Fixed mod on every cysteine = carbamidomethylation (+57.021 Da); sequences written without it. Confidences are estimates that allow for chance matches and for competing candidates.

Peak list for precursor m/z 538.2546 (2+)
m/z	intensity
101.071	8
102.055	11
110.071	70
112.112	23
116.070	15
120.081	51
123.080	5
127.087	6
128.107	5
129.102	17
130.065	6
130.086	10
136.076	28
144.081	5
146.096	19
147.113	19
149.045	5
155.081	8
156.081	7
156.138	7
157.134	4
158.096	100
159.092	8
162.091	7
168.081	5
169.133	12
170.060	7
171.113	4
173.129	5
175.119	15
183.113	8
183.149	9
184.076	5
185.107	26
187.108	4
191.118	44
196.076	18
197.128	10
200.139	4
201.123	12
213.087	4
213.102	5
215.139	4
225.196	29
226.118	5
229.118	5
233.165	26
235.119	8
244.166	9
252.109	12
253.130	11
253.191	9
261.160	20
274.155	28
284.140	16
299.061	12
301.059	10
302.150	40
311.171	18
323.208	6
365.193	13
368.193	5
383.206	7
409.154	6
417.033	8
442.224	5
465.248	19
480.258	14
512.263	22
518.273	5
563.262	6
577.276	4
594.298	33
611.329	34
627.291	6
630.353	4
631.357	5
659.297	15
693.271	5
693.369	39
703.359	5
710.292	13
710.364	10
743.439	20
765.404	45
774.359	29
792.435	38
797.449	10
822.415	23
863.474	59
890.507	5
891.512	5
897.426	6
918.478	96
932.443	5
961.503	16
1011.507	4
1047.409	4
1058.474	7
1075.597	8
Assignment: [Delta:H(2)C(2)]-FQFNM[Oxidation]IHP - 0.70
Annotation:
116.070 → y1+
253.130 → y2+
627.291 → y5+
774.359 → y6+
302.150 → b2+
563.262 → b4+
710.292 → b5+
235.119 → y2-H2O+
710.364 → y6-CH4SO+
284.140 → b2-H2O+
693.271 → b5-NH3+
146.096 → a1+
274.155 → a2+
101.071 → Imm-Q
110.071 → Imm-H
120.081 → Imm-F

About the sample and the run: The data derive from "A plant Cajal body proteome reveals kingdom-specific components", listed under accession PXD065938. Species sampled: Nicotiana benthamiana. Sample details: material: leaf nuclear fractions and isolated Cajal bodies; extract: fluorescence-activated sorted nuclei and particles, crosslink reversed; method: label-free, Orbitrap Exploris 480, top20 HCD; pooled peak list. The protein sample was treated with trypsin for digestion. Multiply charged fragments may be listed at their singly charged m/z, since the data were charge-deconvoluted.